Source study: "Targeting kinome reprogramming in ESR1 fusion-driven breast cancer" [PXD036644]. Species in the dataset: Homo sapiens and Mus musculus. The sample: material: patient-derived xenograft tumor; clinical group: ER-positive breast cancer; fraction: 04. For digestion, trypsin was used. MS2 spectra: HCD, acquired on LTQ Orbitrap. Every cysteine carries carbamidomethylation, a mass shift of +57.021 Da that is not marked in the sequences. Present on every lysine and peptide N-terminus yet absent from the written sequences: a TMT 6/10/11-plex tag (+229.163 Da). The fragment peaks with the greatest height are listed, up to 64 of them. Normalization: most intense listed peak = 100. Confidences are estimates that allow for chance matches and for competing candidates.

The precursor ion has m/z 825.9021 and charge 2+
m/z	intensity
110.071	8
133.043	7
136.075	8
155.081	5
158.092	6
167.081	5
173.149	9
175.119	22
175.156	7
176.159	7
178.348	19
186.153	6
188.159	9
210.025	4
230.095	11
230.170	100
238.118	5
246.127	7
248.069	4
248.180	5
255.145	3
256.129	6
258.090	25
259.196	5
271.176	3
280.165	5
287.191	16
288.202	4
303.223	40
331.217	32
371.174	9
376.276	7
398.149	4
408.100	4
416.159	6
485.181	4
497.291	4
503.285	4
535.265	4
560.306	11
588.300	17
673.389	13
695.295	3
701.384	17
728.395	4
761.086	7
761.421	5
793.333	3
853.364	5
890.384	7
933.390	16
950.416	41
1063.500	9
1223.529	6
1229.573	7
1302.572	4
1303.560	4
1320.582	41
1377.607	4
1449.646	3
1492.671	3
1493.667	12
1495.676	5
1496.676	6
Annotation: y1 +R at 175.119, y2 +L at 288.202, y4 +SC at 535.265, y5 +C at 695.295, y7 +GT at 853.364, y8 +P at 950.416, y9 +L at 1063.500, y10 +C at 1223.529, y11 +P at 1320.582, b1 +T at 331.217, b3 +PC at 588.300, b4 +L at 701.384, y1-NH3 at 158.092, y2-NH3 at 271.176, y8-NH3 at 933.390, y11-H2O at 1302.572, y11-NH3 at 1303.560, a1 at 303.223, a3 at 560.306, a4 at 673.389, internal PG at 155.081, internal PC-CO at 230.095, internal PGT-H2O at 238.118, internal CS at 248.069, internal PGT at 256.129, internal PC at 258.090, internal PCL at 371.174, internal CSC at 408.100, internal PGTC at 416.159, Imm-C(cam) at 133.043, tag ion at 230.170
Call: TPCLPGTCSCLR
Match probability: 99%
Calculated mass: 1649.7891 Da
Matched intensity: 70%
Backbone bonds with an ion: 9 of 11
Protein: Histone-lysine N-methyltransferase SETMAR (SETMAR, Q53H47)